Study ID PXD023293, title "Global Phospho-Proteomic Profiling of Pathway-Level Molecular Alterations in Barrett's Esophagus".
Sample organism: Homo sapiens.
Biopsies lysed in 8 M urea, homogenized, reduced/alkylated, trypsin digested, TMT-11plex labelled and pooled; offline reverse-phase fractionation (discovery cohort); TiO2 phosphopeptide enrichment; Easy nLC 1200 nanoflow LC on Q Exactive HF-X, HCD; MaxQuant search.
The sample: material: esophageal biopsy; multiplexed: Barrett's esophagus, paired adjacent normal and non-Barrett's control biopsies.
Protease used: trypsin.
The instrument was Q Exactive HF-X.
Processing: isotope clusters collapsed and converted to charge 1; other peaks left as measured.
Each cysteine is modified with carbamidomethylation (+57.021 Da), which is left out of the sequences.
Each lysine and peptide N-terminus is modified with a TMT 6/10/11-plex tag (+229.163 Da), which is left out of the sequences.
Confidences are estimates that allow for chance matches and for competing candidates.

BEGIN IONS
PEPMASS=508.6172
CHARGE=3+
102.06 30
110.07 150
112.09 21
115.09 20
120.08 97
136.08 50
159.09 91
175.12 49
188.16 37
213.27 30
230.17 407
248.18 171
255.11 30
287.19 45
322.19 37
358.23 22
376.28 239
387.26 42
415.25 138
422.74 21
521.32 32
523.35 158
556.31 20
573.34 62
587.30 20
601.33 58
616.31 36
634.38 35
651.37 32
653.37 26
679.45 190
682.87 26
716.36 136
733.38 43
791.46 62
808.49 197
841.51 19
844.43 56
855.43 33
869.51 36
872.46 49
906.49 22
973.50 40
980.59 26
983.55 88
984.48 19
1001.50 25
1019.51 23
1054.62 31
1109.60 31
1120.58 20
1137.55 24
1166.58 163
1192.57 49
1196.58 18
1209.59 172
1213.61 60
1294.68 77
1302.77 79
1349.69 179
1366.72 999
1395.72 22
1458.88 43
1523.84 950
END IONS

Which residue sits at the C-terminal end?
K, that is, lysine.

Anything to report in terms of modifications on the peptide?
No, nothing to report.

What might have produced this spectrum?
GQWDREFK [secure]

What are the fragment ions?
102.06 is immonium E, 112.09 is immonium R-NH3, 120.08 is immonium F, 159.09 is immonium W, 230.17 is whole tag, 287.19 is b1, 376.28 is y1, 387.26 is a2, 415.25 is b2, 523.35 is y2, 573.34 is a3, 601.33 is b3, 634.38 is y3-H2O, 716.36 is b4, 791.46 is y4-NH3, 808.49 is y4, 855.43 is b5-NH3, 872.46 is b5, 906.49 is y5-NH3, 973.50 is a6, 984.48 is b6-NH3, 1001.50 is b6, 1109.60 is y6, 1523.84 is prec

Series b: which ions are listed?
b1, b2, b3, b4, b5 and b6.

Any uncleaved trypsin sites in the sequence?
1 missed: after R5.

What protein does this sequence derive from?
Serpin B13 (SERPINB13, Q9UIV8), residues 185 to 192.